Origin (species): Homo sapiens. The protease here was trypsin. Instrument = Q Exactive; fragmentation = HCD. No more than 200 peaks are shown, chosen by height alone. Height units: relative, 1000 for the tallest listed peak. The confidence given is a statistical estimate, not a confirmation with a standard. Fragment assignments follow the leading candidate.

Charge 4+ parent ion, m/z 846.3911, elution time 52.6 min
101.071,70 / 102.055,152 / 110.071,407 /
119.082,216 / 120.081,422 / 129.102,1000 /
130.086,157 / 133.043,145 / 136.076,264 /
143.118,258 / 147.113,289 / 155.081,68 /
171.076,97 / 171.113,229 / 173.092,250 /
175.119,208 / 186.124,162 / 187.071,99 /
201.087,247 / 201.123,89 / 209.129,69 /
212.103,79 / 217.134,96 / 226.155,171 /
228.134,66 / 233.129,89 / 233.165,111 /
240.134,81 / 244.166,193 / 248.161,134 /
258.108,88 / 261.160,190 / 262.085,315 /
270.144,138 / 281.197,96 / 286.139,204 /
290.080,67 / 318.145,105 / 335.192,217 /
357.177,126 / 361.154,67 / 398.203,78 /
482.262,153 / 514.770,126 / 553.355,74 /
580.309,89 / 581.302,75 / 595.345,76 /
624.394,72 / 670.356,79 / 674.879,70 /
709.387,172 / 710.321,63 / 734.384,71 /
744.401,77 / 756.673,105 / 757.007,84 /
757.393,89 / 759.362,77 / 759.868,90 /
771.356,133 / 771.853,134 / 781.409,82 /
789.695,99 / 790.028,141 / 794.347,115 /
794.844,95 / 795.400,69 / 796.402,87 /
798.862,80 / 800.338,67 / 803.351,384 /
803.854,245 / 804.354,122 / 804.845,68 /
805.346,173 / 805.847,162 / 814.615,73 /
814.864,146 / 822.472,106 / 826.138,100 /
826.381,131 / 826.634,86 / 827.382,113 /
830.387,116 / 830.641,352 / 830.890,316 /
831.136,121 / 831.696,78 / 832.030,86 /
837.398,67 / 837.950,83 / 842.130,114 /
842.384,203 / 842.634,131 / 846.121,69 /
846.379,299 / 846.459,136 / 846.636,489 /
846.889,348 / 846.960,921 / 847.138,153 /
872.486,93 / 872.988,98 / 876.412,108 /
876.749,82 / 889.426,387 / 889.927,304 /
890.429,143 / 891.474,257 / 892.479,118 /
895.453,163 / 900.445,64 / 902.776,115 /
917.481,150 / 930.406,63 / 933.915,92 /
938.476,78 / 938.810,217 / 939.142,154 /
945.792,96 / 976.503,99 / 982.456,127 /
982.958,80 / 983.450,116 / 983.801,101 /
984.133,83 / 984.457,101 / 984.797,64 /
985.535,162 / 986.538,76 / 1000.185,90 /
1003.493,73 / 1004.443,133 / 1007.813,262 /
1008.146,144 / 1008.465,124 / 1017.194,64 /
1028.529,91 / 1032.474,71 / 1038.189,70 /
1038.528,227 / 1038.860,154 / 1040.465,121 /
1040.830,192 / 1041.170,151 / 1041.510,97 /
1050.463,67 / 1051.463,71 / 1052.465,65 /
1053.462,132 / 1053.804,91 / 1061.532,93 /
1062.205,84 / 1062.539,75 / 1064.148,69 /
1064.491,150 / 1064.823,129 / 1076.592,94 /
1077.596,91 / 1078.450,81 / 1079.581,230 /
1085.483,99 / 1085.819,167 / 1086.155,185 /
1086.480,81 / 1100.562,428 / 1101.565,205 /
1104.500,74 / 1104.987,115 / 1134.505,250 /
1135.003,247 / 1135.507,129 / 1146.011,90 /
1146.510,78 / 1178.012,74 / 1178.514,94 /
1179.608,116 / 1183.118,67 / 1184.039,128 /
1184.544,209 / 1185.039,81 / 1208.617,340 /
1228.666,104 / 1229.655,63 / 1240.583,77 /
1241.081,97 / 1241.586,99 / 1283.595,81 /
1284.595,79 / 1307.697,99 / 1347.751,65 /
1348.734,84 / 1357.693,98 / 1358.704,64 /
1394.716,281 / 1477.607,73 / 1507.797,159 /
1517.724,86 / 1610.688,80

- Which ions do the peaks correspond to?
  y1 +K 147.11
y2 +T 248.16
y3 +S 335.19
y4 +F 482.26
y5 +L 595.35
y6 +N 709.39
y7 +I 822.47
y8 +Y 985.54
y9 +D 1100.56
y10 +K 1228.67
y11 +E 1357.69
y12 +C[+57.0215] 1517.72
y12^2+ 759.36
y14^2+ +PY 889.43
y16^2+ +GE 982.46
y18^2+ +ED 1104.50
y19^2+ +M[+15.9949] 1178.01
y27^3+ 1085.48
b2 +KP 226.16
b7 744.40
b8 +F 891.47
b9 +H 1028.53
b9^2+ 514.77
b12^2+ +M[+15.9949]ED 710.32
b14^2+ +GE 803.35
y1-18 129.10
y1-17 130.09
y19-64^2+ 1146.01
b2-17 209.13
b14-18^2+ 794.35
p-64^4+ 830.39
p-17^4+ 842.13
E immonium 102.06
H immonium 110.07
F immonium 120.08
C(cam) immonium 133.04
Y immonium 136.08
y12^2+ isotope 759.87
b14-18^2+ isotope 794.84
b14^2+ isotope 803.85
b14^2+ 2nd isotope 804.35
p-64^4+ isotope 830.64
p-64^4+ 2nd isotope 830.89
p-64^4+ 3rd isotope 831.14
p-17^4+ isotope 842.38
p-17^4+ 2nd isotope 842.63
y14^2+ isotope 889.93
y14^2+ 2nd isotope 890.43
b8 isotope 892.48
y16^2+ isotope 982.96
y8 isotope 986.54
y27^3+ isotope 1085.82
y27^3+ 2nd isotope 1086.16
y27^3+ 3rd isotope 1086.48
y9 isotope 1101.57
y19-64^2+ isotope 1146.51
y19^2+ isotope 1178.51
y11 isotope 1358.70

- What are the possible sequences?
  {"KPFGNSLFHM[+15.9949]EDGEPYC[+57.0215]EKDYINLFSTK": "99%"}

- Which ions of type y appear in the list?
  y1, y2, y3, y4, y5, y6, y7, y8, y9, y10, y11, y12, y14, y16, y18, y19 and y27.

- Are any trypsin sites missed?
  Cleavage was missed after K19, for a total of 1.

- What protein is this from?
  LIM domain-binding protein 3 (LDB3, O75112), residues 641 to 668.

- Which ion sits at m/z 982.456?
  m/z 982.456 represents y16^2+, namely the last 16 residues (GEPYCEKDYINLFSTK), charge 2+.